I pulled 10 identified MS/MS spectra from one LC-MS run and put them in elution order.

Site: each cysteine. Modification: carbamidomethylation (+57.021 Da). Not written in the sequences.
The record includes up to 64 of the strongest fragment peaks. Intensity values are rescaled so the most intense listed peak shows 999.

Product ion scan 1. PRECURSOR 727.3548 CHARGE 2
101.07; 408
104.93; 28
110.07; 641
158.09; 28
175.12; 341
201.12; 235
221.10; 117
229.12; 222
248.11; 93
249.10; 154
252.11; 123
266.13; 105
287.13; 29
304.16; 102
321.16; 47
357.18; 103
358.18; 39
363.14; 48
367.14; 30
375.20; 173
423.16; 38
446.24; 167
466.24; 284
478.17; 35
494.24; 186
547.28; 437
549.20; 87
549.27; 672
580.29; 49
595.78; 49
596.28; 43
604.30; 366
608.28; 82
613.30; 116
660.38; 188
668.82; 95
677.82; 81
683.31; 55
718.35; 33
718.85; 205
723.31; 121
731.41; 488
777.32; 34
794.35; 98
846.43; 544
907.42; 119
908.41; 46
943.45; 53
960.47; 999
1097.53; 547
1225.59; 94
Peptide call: VEQHNDAITAAER
Reliability: confident, 99%
Chemical formula: C59H96N20O23; Theoretical neutral mass: 1452.6957 Da; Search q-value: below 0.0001; Species: Paracoccus denitrificans; Residues the ladder does not order: none
Ions assigned:
101.07 → Imm-Q
110.07 → Imm-H
158.09 → y1-NH3+
175.12 → y1+
201.12 → a2+
229.12 → b2+
252.11 → HN internal
266.13 → QH internal
287.13 → y2-NH3+
304.16 → y2+
357.18 → b3+
358.18 → y3-NH3+
367.14 → HND internal
375.20 → y3+
446.24 → y4+
466.24 → a4+
494.24 → b4+
547.28 → y5+
549.27 → y10++
580.29 → a5+
604.30 → y11-H2O++
608.28 → b5+
613.30 → y11++
660.38 → y6+
668.82 → y12-H2O++
677.82 → y12++
718.35 → precursor-H2O++
718.85 → precursor-NH3++
723.31 → b6+
731.41 → y7+
777.32 → b7-NH3+
794.35 → b7+
846.43 → y8+
907.42 → b8+
943.45 → y9-NH3+
960.47 → y9+
1097.53 → y10+
1225.59 → y11+

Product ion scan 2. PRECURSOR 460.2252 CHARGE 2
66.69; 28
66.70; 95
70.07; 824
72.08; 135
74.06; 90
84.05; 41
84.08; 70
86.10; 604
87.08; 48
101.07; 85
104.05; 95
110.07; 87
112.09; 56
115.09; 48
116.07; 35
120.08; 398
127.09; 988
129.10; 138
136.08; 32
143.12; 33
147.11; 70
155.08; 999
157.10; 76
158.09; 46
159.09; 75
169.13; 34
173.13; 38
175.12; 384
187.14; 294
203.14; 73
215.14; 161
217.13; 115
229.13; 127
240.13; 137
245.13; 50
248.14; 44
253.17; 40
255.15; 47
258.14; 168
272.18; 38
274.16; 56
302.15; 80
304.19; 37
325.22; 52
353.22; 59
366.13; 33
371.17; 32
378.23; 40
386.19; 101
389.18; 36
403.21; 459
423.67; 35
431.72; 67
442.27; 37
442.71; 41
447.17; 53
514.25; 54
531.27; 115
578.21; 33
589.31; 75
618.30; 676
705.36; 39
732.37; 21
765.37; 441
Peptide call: GPFSQPMR
Reliability: confident, 99%
Chemical formula: C40H62N12O11S; Theoretical neutral mass: 918.4382 Da; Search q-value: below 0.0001; Species: Paracoccus denitrificans; Residues the ladder does not order: P6-M7
Ions assigned:
70.07 → Imm-P
84.05 → Imm-Q-NH3
101.07 → Imm-Q
104.05 → Imm-M
112.09 → Imm-R-NH3
120.08 → Imm-F
127.09 → a2+
155.08 → b2+
158.09 → y1-NH3+
175.12 → y1+
217.13 → PF-CO internal
245.13 → PF internal
274.16 → a3+
302.15 → b3+
371.17 → b4-H2O+
386.19 → y3-NH3+
389.18 → b4+
403.21 → y3+
431.72 → y7++
514.25 → y4-NH3+
531.27 → y4+
618.30 → y5+
765.37 → y6+

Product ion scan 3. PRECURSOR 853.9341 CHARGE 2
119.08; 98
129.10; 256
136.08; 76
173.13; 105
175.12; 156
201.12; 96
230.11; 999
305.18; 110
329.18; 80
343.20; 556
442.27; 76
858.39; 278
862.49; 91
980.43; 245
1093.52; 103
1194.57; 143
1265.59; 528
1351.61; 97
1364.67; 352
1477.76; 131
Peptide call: TQLVATLADEMGSDKK
Reliability: probable, 90%
Chemical formula: C71H123N19O27S; Theoretical neutral mass: 1705.8557 Da; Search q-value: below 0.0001; Species: Paracoccus denitrificans; Residues the ladder does not order: T1-Q2, A8-K16
Ions assigned:
129.10 → y1-H2O+
230.11 → b2+
343.20 → b3+
442.27 → b4+
980.43 → y9+
1093.52 → y10+
1194.57 → y11+
1265.59 → y12+
1364.67 → y13+
1477.76 → y14+

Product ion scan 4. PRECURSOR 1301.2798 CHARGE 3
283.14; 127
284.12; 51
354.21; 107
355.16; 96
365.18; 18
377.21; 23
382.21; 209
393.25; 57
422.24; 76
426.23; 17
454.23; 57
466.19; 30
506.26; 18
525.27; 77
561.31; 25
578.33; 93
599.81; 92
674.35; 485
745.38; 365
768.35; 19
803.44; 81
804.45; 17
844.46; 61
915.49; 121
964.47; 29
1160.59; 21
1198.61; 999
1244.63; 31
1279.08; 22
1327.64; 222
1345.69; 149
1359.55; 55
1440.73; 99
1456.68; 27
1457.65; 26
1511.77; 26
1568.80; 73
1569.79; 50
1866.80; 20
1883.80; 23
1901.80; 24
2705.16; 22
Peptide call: ANPVPVPQPASDATPSDDESETQGALEPGEAVAPAETTR
Reliability: probable, 90%
Chemical formula: C163H257N45O66; Theoretical neutral mass: 3900.8137 Da; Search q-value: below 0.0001; Species: Paracoccus denitrificans; Residues the ladder does not order: A1-P3, P5-V6, P7-Q8, P9-A13, P15-Q23, P28-E30, P34-A35, T37-R39
Ions assigned:
283.14 → b3+
284.12 → EPG internal
354.21 → a4+
355.16 → PGEA internal
365.18 → b4-NH3+
377.21 → y3+
382.21 → b4+
393.25 → PVPV internal
422.24 → PVPQ internal
454.23 → PGEAV internal
506.26 → y4+
525.27 → PGEAVA internal
561.31 → b6-NH3+
578.33 → b6+
599.81 → y12++
674.35 → y6+
745.38 → y7+
803.44 → b8+
844.46 → y8+
915.49 → y9+
1198.61 → y12+
1244.63 → b13+
1279.08 → y25++
1327.64 → y13+
1345.69 → b14+
1440.73 → y14+
1457.65 → y29-NH3++
1511.77 → y15+
1568.80 → y16+

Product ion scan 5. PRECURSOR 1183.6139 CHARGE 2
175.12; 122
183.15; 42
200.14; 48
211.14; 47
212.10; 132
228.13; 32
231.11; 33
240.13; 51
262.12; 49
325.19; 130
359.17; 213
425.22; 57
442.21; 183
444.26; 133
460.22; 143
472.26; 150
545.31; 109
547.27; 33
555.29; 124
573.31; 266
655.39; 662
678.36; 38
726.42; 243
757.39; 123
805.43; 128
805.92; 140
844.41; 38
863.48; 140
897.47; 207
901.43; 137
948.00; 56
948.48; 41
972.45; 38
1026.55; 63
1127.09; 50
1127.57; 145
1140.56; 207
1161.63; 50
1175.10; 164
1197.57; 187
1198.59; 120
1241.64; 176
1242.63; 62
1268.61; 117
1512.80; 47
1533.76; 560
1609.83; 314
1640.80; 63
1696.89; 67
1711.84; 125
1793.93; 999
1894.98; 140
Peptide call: LPNFTPSPGTISQYHAPGGLGVR
Reliability: confident, 99%
Chemical formula: C107H164N30O31; Theoretical neutral mass: 2365.2179 Da; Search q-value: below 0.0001; Species: Paracoccus denitrificans; Residues the ladder does not order: L1-P2, G9-I11, S12-Q13, P17-V22
Ions assigned:
175.12 → y1+
183.15 → a2+
211.14 → b2+
212.10 → PN internal
228.13 → GGL internal
262.12 → NF internal
325.19 → b3+
359.17 → PNF internal
444.26 → a4+
460.22 → PNFT internal
472.26 → b4+
545.31 → a5+
555.29 → b5-H2O+
573.31 → b5+
655.39 → y7+
726.42 → y8+
757.39 → b7+
805.43 → y16++
805.92 → y16++ 13C
863.48 → y9+
897.47 → y18++
948.00 → y19++
1026.55 → y10+
1175.10 → precursor-NH3++
1241.64 → y12+
1512.80 → y15+
1609.83 → y16+
1640.80 → b15+
1696.89 → y17+
1711.84 → b16+
1793.93 → y18+
1894.98 → y19+

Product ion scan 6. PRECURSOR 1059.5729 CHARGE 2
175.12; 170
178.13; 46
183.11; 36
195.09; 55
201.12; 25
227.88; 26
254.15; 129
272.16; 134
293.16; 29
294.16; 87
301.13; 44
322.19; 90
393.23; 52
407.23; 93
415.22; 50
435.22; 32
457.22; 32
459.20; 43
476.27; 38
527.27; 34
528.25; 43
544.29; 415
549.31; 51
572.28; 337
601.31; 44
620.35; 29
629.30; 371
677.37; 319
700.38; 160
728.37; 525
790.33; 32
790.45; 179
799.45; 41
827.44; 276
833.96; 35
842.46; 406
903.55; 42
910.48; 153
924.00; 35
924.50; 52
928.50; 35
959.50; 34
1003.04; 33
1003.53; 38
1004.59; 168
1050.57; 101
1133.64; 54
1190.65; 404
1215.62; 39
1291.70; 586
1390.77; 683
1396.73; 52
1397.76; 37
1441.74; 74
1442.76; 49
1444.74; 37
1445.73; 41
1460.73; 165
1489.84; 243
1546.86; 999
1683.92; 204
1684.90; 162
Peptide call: ISAYHGVVTGETIIGANIFR
Reliability: confident, 99%
Chemical formula: C96H152N26O28; Theoretical neutral mass: 2117.1269 Da; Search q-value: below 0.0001; Species: Paracoccus denitrificans; Residues the ladder does not order: I1-S2, N17-I18
Ions assigned:
175.12 → y1+
183.11 → b2-H2O+
195.09 → HG internal
201.12 → b2+
254.15 → b3-H2O+
272.16 → b3+
294.16 → HGV internal
301.13 → YH internal
322.19 → y2+
393.23 → HGVV internal
407.23 → a4+
435.22 → b4+
457.22 → YHGV internal
459.20 → SAYH internal
544.29 → a5+
549.31 → y4+
572.28 → b5+
601.31 → a6+
620.35 → y5+
629.30 → b6+
677.37 → y6+
700.38 → a7+
728.37 → b7+
790.45 → y7+
799.45 → a8+
827.44 → b8+
842.46 → y16++
903.55 → y8+
910.48 → b9-H2O+
924.00 → y17++
924.50 → y17++ 13C
928.50 → b9+
1004.59 → y9+
1050.57 → precursor-H2O++
1133.64 → y10+
1190.65 → y11+
1291.70 → y12+
1390.77 → y13+
1489.84 → y14+
1546.86 → y15+
1683.92 → y16+

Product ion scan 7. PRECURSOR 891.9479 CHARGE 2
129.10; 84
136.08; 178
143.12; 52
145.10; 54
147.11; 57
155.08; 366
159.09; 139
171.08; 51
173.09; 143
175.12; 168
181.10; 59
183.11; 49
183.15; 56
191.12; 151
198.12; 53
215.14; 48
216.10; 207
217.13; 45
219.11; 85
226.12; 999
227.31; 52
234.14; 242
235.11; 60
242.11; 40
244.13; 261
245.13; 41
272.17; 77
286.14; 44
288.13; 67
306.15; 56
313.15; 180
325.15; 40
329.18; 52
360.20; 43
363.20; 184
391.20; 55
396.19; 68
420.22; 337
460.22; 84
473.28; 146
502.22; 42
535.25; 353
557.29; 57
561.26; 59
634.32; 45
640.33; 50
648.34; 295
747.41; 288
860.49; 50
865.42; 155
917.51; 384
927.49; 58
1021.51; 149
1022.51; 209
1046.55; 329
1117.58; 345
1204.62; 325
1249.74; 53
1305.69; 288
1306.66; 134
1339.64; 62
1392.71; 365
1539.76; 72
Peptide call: ATAFSTSAEGLVLDWSK
Reliability: confident, 99%
Chemical formula: C80H123N19O27; Theoretical neutral mass: 1781.8836 Da; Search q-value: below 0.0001; Species: Paracoccus denitrificans; Residues the ladder does not order: A1-T2, S5-T6
Ions assigned:
129.10 → y1-H2O+
145.10 → a2+
147.11 → y1+
155.08 → b2-H2O+
159.09 → Imm-W
173.09 → b2+
191.12 → AF-CO internal
219.11 → AF internal
226.12 → b3-H2O+
234.14 → y2+
235.11 → FS internal
244.13 → b3+
288.13 → AFS-H2O internal
306.15 → AFS internal
363.20 → a4+
391.20 → b4+
420.22 → y3+
460.22 → b5-H2O+
535.25 → y4+
561.26 → b6-H2O+
648.34 → y5+
747.41 → y6+
860.49 → y7+
917.51 → y8+
1046.55 → y9+
1117.58 → y10+
1204.62 → y11+
1392.71 → y13+
1539.76 → y14+

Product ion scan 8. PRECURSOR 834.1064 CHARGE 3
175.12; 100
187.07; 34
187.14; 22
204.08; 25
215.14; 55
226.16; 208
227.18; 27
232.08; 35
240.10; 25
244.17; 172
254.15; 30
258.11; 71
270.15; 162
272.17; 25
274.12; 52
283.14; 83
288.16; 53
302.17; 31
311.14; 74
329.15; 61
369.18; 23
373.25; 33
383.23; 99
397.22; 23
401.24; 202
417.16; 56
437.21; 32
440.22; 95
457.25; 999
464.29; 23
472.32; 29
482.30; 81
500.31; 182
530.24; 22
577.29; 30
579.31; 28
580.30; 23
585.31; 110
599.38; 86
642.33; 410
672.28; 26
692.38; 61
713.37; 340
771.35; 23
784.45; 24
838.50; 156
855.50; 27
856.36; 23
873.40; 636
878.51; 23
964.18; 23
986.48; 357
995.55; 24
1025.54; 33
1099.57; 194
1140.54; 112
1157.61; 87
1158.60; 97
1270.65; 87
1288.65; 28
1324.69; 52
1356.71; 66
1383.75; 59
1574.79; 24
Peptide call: VSTLVVGQAASMGSLLLCAGQPGQR
Reliability: confident, 99%
Chemical formula: C105H182N32O34S2; Theoretical neutral mass: 2499.2938 Da; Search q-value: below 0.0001; Species: Paracoccus denitrificans; Residues the ladder does not order: V1-S2, G7-A9, S11-M12, G13-S14, P22-Q24
Ions assigned:
175.12 → y1+
187.14 → TL-CO internal
204.08 → CA-CO internal
215.14 → TL internal
227.18 → LL internal
232.08 → CA internal
270.15 → b3-H2O+
274.12 → LC internal
283.14 → GQP internal
288.16 → b3+
302.17 → STL internal
373.25 → a4+
383.23 → b4-H2O+
401.24 → b4+
417.16 → CAGQ internal
437.21 → y8++
440.22 → y4-NH3+
457.25 → y4+
472.32 → a5+
482.30 → b5-H2O+
500.31 → b5+
585.31 → y5+
599.38 → b6+
642.33 → y6+
713.37 → y7+
855.50 → b9+
856.36 → y8-NH3+
873.40 → y8+
986.48 → y9+
995.55 → b11-H2O+
1099.57 → y10+
1157.61 → y23++
1270.65 → b14-H2O+
1288.65 → b14+
1356.71 → y13+
1574.79 → y15+

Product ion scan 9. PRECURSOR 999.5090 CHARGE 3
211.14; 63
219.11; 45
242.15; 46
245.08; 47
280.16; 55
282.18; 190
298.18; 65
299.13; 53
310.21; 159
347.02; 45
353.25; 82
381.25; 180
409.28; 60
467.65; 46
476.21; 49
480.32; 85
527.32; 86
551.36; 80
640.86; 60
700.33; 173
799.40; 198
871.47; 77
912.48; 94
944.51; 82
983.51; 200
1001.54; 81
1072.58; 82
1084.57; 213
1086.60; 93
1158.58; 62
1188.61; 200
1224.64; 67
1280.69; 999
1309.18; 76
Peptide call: KDLGICLATADETGASLPVTALVDQFYK
Reliability: probable, 90%
Chemical formula: C133H214N32O44S; Theoretical neutral mass: 2995.5212 Da; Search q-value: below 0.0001; Species: Paracoccus denitrificans; Residues the ladder does not order: K1-I5, C6-A8, T9-D11, E12-L17, P18-V19, D24-K28
Ions assigned:
211.14 → LP internal
245.08 → DE internal
280.16 → SLP-H2O internal
298.18 → SLP internal
310.21 → LPV internal
527.32 → b5+
640.86 → y11++
700.33 → y5+
799.40 → y6+
871.47 → b8+
912.48 → y7+
983.51 → y8+
1084.57 → y9+
1158.58 → b11+
1280.69 → y11+

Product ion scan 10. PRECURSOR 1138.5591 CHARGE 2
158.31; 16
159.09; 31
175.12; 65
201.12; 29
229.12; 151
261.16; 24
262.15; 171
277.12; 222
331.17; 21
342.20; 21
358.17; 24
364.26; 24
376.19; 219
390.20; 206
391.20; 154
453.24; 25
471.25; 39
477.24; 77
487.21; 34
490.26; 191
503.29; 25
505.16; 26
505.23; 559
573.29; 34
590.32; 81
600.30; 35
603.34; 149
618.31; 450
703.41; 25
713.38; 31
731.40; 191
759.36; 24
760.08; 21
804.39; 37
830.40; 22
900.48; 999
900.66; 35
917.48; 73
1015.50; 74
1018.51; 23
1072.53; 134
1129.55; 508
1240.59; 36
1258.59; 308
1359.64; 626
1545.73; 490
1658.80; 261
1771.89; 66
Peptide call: DLFEILWTEGGDPAEIVESR
Reliability: confident, 99%
Chemical formula: C102H154N24O35; Theoretical neutral mass: 2275.1008 Da; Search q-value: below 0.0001; Species: Paracoccus denitrificans; Residues the ladder does not order: D1-L2, P13-E15
Ions assigned:
159.09 → Imm-W
175.12 → y1+
201.12 → a2+
229.12 → b2+
261.16 → LF internal
262.15 → y2+
277.12 → FE internal
342.20 → EIV internal
376.19 → b3+
390.20 → LFE internal
391.20 → y3+
477.24 → a4+
487.21 → b4-H2O+
490.26 → y4+
505.23 → b4+
590.32 → a5+
600.30 → b5-H2O+
603.34 → y5+
618.31 → b5+
703.41 → a6+
713.38 → b6-H2O+
731.40 → b6+
900.48 → y8+
917.48 → b7+
1015.50 → y9+
1072.53 → y10+
1129.55 → y11+
1240.59 → y12-H2O+
1258.59 → y12+
1359.64 → y13+
1545.73 → y14+
1658.80 → y15+
1771.89 → y16+

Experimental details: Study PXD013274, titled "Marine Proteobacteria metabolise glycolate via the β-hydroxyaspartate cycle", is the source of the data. The specimen is from Paracoccus denitrificans PD1222. Proteolytic enzyme: trypsin. The experiment used Q Exactive as its mass spectrometer.